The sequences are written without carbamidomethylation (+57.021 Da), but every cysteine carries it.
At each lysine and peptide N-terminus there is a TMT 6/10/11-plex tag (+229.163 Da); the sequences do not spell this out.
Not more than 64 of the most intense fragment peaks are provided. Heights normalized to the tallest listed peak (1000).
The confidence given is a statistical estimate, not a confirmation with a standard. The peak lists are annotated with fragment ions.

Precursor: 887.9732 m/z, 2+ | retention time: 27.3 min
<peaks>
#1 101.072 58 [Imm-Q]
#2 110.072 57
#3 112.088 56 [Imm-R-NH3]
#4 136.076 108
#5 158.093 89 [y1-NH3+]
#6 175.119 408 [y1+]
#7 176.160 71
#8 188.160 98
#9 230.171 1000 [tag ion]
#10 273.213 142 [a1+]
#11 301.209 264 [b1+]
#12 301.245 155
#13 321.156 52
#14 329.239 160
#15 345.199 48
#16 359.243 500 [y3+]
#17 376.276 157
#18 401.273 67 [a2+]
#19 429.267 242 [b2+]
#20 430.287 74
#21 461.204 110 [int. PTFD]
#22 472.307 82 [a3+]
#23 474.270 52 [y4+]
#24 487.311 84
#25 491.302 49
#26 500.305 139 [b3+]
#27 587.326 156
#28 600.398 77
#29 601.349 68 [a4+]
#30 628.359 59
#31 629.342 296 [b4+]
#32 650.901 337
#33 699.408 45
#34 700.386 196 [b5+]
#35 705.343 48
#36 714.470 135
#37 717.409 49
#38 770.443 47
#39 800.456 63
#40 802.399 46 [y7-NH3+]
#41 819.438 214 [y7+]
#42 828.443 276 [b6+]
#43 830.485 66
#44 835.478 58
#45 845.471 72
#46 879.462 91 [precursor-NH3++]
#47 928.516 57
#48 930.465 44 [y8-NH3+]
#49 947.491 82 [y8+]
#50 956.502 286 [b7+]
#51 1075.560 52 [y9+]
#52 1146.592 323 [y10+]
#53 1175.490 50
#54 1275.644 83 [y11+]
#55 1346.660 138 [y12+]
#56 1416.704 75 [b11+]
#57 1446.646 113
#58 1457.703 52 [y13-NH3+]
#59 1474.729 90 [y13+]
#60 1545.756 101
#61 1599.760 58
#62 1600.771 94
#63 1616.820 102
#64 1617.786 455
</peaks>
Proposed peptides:
1) AQAEAQQPTFDALR [very strong, 99%]
Explained intensity: 63%; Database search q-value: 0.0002; Protein: Plectin (PLEC, Q15149); Taxon: Homo sapiens; Measured neutral mass: 1773.932 Da; Order not fixed by the main ion series: P8-F10, A12-L13
Probable co-eluting peptide: VTGLTENSDYQYR (2+, m/z 887.95): 430.287 -> b2+; 487.311 -> b3+; 600.398 -> b4+; 830.485 -> b6+; 1446.646 -> y12+; 1600.771 -> b12+

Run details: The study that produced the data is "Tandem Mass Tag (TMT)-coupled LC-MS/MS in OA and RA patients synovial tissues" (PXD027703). Source species: Homo sapiens. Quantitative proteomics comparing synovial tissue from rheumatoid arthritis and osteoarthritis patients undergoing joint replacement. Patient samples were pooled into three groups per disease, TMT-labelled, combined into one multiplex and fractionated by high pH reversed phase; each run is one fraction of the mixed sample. Synovial tissue lysed in SDT buffer (SDS, Tris, DTT), trypsin digestion, TMT labelling, high pH reversed-phase fractionation into fractions, LC-MS/MS on Q Exactive. The sample: run type: fraction series; material: synovial tissue; mixed groups: rheumatoid arthritis pools and osteoarthritis pools; extract: high pH reversed-phase peptide fraction. Proteolysis: trypsin. Recorded with HCD fragmentation (instrument: Q Exactive).